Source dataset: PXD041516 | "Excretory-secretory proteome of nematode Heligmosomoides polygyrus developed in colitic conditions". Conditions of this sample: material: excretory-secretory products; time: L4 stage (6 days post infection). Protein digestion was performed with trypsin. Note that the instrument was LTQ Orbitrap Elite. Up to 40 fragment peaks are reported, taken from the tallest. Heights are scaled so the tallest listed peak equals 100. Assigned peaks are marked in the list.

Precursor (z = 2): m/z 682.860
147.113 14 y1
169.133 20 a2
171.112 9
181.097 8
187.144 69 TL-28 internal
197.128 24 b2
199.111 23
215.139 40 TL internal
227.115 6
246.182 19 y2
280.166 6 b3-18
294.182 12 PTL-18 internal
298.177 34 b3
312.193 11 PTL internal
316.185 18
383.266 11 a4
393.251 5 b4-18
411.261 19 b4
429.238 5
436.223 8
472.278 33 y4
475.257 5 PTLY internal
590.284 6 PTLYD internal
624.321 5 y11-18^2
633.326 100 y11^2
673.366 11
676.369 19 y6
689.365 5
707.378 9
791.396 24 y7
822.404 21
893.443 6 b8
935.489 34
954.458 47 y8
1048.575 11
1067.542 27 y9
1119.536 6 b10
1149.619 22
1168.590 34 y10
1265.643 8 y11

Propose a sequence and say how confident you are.
VPTLYDGFPEVK
Assignment confidence: very strong

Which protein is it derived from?
glutathione transferase (HPBE_LOCUS10559, A0A183FRS1), residues 170 to 181.